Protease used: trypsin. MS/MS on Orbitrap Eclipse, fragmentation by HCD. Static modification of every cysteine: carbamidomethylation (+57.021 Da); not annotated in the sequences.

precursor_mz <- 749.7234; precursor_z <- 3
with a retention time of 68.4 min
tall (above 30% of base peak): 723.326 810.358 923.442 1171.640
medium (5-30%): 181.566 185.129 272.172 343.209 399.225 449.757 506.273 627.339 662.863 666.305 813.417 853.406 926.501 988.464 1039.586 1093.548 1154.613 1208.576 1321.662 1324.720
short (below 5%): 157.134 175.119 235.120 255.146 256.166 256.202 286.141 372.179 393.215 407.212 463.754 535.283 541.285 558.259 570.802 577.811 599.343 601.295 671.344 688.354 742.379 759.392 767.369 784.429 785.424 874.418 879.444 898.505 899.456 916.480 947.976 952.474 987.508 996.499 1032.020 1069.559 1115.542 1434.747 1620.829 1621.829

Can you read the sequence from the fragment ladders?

With a charge of 3+, the precursor at m/z 749.7234 amounts to 2246.148 Da as a neutral molecule.

y series read C-terminus first; origin at water plus a proton (19.018):
y1 175.119: +156.101 = R
y2 272.172: +97.053 = P
y3 343.209: +71.037 = A
y4 506.273: +163.064 = Y
y5 666.305: +160.032 = C(+57.02)
y6 723.326: +57.021 = G
y7 810.358: +87.032 = S
y8 923.442: +113.084 = L/I
y(n) 1093.548: +170.106 = maybe A + V, or G + L/I; order not shown
y(n) 1208.576: +115.028 = D
y(n) 1321.662: +113.086 = L/I
y(n) 1434.747: +113.085 = L/I
y(n) 1620.829: +186.082 = W
Intact peptide (MH+) less the final y ion: 626.33 = unidentified residues

b ions in order from the N-terminus, measured from a proton (1.007):
b2 185.129: +184.122 = maybe A + L/I; order not shown
b3 256.166: +71.037 = A
b(n) 627.339: +371.173 = unidentified residues
b(n) 813.417: +186.078 = W
b(n) 926.501: +113.084 = L/I
b(n) 1039.586: +113.085 = L/I
b(n) 1154.613: +115.027 = D
b(n) 1324.720: +170.107 = maybe A + V, or G + L/I; order not shown

From these steps alone: {184.122}A{371.173}WLLD{170.107}LSGCYAPR. L is written for L/I.

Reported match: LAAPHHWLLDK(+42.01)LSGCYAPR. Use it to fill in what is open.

LA accounts for the 184.122 gap (calc. 184.121).
PHH accounts for the 371.173 gap (calc. 371.171).
K(+42.01) accounts for the 170.107 gap (calc. 170.106).
The whole peptide comes to 2246.142 Da, against 2246.148 measured.

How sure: confident
Assignments:
mz,ion
810.358,y7
723.326,y6
923.442,y8
1154.613,b10
662.863,b11(2+)
1208.576,y10
926.501,b8
813.417,b7
1093.548,y9
185.129,b2
506.273,y4
627.339,b6
272.172,y2
1324.720,b11
1039.586,b9
666.305,y5
343.209,y3
399.225,LDK(+42.01) internal
1321.662,y11
157.134,a2
286.141,DK(+42.01) internal
255.146,y2-NH3
463.754,b8(2+)
175.119,y1
577.811,b10(2+)
671.344,PHHWL internal
785.424,a7
996.499,y16(2+)
879.444,y14(2+)
407.212,b7(2+)
1434.747,y12
235.120,PH internal
372.179,PHH internal
1621.829,y13 13C
599.343,a6
1620.829,y13
256.166,b3
898.505,a8
1032.020,y17(2+)
784.429,PHHWLL internal
558.259,PHHW internal
947.976,y15(2+)